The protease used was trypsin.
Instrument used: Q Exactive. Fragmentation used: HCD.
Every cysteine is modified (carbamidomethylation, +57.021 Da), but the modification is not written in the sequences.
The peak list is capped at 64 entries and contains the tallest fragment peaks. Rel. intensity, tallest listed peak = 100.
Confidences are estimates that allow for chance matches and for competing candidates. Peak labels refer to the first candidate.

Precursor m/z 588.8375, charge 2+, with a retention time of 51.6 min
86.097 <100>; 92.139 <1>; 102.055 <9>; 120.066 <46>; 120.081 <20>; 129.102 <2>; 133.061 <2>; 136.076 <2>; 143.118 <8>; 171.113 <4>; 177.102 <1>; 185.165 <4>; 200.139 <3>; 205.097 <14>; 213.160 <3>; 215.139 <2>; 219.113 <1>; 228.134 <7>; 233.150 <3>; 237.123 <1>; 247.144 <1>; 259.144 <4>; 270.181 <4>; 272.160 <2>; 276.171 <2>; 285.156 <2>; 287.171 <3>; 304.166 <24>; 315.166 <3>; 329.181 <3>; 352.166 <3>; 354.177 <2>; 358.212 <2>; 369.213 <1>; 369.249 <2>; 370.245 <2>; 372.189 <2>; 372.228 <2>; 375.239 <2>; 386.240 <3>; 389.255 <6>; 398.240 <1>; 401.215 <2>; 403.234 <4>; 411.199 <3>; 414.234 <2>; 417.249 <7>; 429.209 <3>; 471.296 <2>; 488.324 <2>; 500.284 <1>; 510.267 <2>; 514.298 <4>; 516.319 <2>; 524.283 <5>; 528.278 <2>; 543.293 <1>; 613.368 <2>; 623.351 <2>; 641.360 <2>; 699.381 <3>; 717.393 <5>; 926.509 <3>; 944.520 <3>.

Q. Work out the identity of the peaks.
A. y1 at 120.066, y2 at 233.150, b2 at 205.097, b3 at 304.166, b4 at 417.249, b5 at 516.319, b8 at 717.393, b11 at 944.520, y1-H2O at 102.055, y2-H2O at 215.139, y3-H2O at 272.160, y4-H2O at 329.181, b8-H2O at 699.381, b11-H2O at 926.509, a2 at 177.102, a3 at 276.171, a4 at 389.255, a5 at 488.324, int(GI-CO) at 143.118, int(GI) at 171.113, int(VI-CO) at 185.165, int(VI) at 213.160, int(GIG) at 228.134, int(GVI) at 270.181, int(GIGG) at 285.156, int(GSGI) at 315.166, int(GVIV) at 369.249, imm. L/I at 86.097, imm. F at 120.081

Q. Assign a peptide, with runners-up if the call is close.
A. FGVIVGSGIGGIT
How sure: 99%
Alternative assignments: none close

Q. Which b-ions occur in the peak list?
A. b2, b3, b4, b5, b8 and b11.